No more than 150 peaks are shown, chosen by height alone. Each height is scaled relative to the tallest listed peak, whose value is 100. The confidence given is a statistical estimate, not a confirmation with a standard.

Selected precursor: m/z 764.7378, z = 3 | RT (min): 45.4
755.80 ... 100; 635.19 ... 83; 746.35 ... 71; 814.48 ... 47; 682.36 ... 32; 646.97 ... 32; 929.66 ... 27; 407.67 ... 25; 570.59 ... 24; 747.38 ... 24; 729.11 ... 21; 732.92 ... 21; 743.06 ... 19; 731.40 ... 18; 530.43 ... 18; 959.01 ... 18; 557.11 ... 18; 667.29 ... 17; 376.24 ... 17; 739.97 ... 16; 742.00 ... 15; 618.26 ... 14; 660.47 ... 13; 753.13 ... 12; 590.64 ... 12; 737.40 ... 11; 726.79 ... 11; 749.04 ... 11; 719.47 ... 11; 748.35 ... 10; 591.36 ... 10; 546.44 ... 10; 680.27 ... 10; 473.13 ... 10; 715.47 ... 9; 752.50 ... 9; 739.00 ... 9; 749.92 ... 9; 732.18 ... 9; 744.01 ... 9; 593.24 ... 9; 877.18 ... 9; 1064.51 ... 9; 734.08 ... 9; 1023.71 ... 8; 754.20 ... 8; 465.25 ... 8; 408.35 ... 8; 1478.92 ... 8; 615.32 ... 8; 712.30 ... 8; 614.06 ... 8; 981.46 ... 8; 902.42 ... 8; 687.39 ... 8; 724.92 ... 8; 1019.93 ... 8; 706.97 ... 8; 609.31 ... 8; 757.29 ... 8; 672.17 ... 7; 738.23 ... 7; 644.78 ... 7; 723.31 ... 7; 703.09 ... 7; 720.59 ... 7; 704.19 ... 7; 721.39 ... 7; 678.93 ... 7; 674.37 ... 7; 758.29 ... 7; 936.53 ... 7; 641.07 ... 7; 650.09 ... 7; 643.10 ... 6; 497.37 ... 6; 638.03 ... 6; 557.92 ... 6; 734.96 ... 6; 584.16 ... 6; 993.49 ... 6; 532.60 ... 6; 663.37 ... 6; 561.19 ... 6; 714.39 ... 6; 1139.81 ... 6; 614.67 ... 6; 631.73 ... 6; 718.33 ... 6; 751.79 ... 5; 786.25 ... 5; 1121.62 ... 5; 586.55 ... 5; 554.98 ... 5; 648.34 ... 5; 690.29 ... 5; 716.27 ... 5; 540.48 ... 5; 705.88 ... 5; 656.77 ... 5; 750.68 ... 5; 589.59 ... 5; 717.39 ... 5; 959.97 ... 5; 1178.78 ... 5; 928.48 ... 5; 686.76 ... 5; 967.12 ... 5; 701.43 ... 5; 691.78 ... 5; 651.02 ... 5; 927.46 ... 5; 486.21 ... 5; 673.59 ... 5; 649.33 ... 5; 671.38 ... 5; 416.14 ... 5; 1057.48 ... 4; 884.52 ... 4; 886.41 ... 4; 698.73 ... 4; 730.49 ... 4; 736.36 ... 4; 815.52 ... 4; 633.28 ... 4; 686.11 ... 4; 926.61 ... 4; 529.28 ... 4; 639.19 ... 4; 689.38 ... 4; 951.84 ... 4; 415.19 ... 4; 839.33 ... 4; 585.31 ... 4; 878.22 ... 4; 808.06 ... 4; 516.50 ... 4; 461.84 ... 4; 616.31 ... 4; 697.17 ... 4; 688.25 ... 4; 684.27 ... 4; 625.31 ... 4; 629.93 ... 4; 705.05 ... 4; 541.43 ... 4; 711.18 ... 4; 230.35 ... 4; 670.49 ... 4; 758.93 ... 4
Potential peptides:
1. [TMT6plex]-SYLSGGAGAAGGGGADPGNK[Acetyl]K[TMT6plex] (confident)
PTMs: a TMT 6/10/11-plex tag on the N-terminus, acetylation on K20 and a TMT 6/10/11-plex tag on K21 | Chemical formula: C92[13C]8H160N26[15N]2O33 | Precursor error: +0.2 ppm | Intensity explained: 22% | Bonds covered: 13 of 20 | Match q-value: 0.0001 | Species: Homo sapiens | Precursor neutral mass: 2291.192 Da | Order not fixed by the main ion series: S1-L3, G6-A9, P17-G18
Matched peaks: 376.24 -> y1 +K[TMT6plex] | 546.44 -> y2 +K[Acetyl] | 660.47 -> y3 +N | 814.48 -> y5 +PG | 407.67 -> y5^2 | 929.66 -> y6 +D | 465.25 -> y6^2 | 593.24 -> b3 +[TMT6plex]-SYL | 680.27 -> b4 +S | 737.40 -> b5 +G | 993.49 -> b9 | 1064.51 -> b10 +A | 1121.62 -> b11 +G | 618.26 -> b13^2 +GG | 646.97 -> b14^2 +G | 682.36 -> b15^2 +A | 739.97 -> b16^2 +D | 959.01 -> b20^2 | 719.47 -> b5-H2O | 815.52 -> y5 isotope

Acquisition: Organism: Homo sapiens. The sample: material: cells; health: high grade serous ovarian cancer; extract: acetyl-lysine peptide enrichment (acetylome); multiplexed conditions: cell line pairs (platinum-sensitive and resistant), carboplatin 8 h, 24 h or vehicle, plus bridge channel. Enzyme used for proteolysis: trypsin. MS2 spectra: CID, acquired on Orbitrap Fusion. Expect fragment mass errors of up to 0.5 m/z.